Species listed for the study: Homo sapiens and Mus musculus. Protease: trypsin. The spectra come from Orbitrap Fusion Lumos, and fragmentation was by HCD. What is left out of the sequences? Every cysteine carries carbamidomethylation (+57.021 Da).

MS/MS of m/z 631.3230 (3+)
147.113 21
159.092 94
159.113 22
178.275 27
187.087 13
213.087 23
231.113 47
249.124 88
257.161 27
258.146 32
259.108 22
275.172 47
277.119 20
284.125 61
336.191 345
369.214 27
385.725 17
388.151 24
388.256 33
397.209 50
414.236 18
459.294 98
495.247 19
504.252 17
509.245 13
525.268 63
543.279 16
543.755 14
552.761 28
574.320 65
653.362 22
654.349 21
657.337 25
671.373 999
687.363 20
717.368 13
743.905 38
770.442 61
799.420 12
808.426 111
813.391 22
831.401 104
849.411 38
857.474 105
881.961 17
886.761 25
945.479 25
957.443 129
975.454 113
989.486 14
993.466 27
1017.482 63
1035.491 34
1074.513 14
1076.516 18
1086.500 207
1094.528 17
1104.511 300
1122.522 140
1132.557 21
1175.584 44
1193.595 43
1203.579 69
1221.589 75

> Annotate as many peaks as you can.
147.113 -> y1 | 159.092 -> imm W | 213.087 -> PD internal | 249.124 -> a2 | 257.161 -> y2-H2O | 258.146 -> y2-NH3 | 259.108 -> b2-H2O | 275.172 -> y2 | 277.119 -> b2 | 284.125 -> PDA internal | 336.191 -> y6²⁺ | 385.725 -> y7²⁺ | 388.151 -> b3-H2O | 388.256 -> y3 | 397.209 -> PDAL internal | 459.294 -> y4 | 509.245 -> b8-H2O²⁺ | 525.268 -> PDALQ internal | 552.761 -> b9-H2O²⁺ | 574.320 -> y5 | 653.362 -> y6-H2O | 654.349 -> y6-NH3 | 657.337 -> b5-H2O | 671.373 -> y6 | 687.363 -> y12²⁺ | 743.905 -> y13²⁺ | 770.442 -> y7 | 799.420 -> y14-H2O²⁺ | 808.426 -> y14²⁺ | 831.401 -> b7-H2O | 849.411 -> b7 | 857.474 -> y8 | 881.961 -> y15²⁺ | 1017.482 -> b8-H2O | 1035.491 -> b8 | 1094.528 -> a9 | 1104.511 -> b9-H2O | 1122.522 -> b9 | 1193.595 -> a10 | 1203.579 -> b10-H2O | 1221.589 -> b10

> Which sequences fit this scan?
EFELRSSWSVPDALQK (confidence 99%)

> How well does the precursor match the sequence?
Theoretical m/z = 631.3231, thus error = -0.2 ppm.

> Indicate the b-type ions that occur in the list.
b2, b7, b8, b9 and b10.

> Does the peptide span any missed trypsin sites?
Yes; the enzyme missed 1, after R5.

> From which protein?
Stromal interaction molecule 2 (STIM2, Q9P246, Homo sapiens), residues 338 to 353 (not unique: other genes encoding it, 1).